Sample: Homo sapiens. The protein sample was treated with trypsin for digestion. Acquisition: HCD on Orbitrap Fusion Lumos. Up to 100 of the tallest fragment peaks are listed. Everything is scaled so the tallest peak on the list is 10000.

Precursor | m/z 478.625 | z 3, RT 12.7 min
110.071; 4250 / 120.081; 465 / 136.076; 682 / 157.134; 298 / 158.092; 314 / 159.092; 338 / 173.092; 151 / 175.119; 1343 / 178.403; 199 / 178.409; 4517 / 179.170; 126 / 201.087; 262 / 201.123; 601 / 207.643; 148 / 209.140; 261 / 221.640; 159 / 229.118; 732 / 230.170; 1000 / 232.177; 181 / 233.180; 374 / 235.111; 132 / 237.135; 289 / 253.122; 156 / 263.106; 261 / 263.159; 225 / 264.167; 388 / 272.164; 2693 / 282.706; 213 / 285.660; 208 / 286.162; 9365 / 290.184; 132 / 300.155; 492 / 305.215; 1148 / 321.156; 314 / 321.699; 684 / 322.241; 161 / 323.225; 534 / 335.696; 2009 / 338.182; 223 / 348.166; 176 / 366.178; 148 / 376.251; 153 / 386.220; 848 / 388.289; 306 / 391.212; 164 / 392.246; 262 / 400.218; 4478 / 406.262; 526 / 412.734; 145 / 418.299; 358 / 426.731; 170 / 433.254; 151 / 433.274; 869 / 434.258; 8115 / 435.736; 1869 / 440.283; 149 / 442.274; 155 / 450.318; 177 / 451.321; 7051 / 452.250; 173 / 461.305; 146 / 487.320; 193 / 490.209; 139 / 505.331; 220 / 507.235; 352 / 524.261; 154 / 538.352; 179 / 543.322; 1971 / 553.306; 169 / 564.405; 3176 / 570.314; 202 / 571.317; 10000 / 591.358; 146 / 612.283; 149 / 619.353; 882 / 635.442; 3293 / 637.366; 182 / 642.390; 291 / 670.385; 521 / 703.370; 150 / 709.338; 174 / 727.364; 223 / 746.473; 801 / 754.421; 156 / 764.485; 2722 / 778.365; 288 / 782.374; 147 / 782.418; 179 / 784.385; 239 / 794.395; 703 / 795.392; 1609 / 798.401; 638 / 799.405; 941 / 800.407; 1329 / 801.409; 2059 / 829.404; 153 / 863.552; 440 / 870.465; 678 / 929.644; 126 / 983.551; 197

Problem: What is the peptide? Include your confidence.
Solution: (tmtpro)-EHVEAIK(tmtpro) (0.99)

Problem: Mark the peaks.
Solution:
immonium H 110.071
int. EA-CO 173.092
int. EA 201.087
int. VE-CO 201.123
int. HV-CO 209.140
int. VE 229.118
int. HV 237.135
y2^2+ 282.706
b2^2+ 286.162
int. VEA 300.155
tag ion 305.215
b3^2+ 335.696
int. HVE-H2O 348.166
int. HVE 366.178
b4-H2O^2+ 391.212
b4^2+ 400.218
a1 406.262
b5-H2O^2+ 426.731
b1 434.258
b5^2+ 435.736
y1 451.321
a2 543.322
b2-H2O 553.306
y2 564.405
b2 571.317
y3 635.442
a3 642.390
b3 670.385
y4-H2O 746.473
y4 764.485
y5 863.552
b5 870.465
b6 983.551

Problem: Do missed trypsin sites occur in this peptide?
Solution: Zero.

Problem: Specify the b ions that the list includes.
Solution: b1, b2, b3, b4, b5 and b6.

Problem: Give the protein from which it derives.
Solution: Outer kinetochore KNL1 complex subunit ZWINT (ZWINT, O95229), residues 105 to 111.